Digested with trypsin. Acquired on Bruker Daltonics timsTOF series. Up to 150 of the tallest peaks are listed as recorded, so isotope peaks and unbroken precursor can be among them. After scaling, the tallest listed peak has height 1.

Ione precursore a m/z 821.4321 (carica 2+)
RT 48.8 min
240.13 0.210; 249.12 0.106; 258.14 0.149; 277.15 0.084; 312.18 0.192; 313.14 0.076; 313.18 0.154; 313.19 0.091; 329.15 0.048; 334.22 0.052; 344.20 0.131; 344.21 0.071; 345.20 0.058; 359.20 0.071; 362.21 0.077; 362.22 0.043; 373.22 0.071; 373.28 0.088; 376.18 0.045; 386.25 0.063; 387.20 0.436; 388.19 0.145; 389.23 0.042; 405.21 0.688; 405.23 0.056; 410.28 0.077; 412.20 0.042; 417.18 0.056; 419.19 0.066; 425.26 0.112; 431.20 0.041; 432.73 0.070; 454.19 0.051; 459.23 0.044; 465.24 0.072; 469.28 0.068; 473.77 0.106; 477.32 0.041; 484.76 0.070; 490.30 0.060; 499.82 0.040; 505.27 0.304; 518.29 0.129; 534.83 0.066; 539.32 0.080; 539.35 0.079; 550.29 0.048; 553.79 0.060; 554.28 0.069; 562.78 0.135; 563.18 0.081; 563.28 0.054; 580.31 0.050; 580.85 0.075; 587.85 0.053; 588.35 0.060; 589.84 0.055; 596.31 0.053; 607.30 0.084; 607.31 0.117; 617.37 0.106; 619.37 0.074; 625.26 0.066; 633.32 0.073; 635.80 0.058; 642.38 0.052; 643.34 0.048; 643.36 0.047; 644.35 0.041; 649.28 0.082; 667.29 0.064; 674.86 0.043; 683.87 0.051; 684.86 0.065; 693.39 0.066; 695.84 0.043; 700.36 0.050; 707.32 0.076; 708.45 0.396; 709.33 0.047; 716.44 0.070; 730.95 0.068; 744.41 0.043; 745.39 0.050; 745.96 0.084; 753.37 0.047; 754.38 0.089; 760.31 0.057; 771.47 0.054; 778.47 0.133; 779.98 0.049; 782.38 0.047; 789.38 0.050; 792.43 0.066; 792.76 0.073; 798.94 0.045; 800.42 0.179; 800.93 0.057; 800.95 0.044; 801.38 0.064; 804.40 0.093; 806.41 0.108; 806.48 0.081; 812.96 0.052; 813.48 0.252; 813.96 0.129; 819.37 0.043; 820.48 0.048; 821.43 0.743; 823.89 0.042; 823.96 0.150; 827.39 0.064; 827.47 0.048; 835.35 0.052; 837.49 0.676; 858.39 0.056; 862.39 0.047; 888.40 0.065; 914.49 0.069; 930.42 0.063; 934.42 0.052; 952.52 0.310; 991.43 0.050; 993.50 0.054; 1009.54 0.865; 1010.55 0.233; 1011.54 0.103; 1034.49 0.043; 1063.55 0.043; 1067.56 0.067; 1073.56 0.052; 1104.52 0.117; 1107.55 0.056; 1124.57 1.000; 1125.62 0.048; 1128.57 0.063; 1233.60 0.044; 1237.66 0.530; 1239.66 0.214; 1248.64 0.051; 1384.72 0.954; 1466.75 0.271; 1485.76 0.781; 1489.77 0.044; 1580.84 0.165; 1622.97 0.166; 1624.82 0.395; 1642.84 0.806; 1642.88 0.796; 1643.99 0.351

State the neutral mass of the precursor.
Applying (m/z − 1.00728) × 2 yields 1640.850 Da.

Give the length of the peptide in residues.
14 residues.

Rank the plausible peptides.
[Carbamyl]-ITFIDGDEGILLHR
ID confidence: strong, 90%
Next best: none close

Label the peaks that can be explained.
240.13 b2-H2O, 249.12 int(TF), 258.14 b2, 312.18 y2, 344.20 int(TFI-H2O), 345.20 int(TFI-H2O) 13C, 362.21 int(TFI), 376.18 int(FID), 387.20 b3-H2O, 405.21 b3, 425.26 y3, 477.32 int(ILLH), 490.30 a4, 505.27 y9(2+), 518.29 b4, 553.79 y10-H2O(2+), 554.28 y10-NH3(2+), 562.78 y10(2+), 563.28 y10(2+) 13C, 633.32 b5, 683.87 y12-H2O(2+), 708.45 y6, 821.43 precursor(2+), 837.49 y7, 934.42 b8, 952.52 y8, 991.43 b9, 1009.54 y9, 1010.55 y9 13C, 1104.52 b10, 1107.55 y10-NH3, 1124.57 y10, 1237.66 y11, 1384.72 y12, 1485.76 y13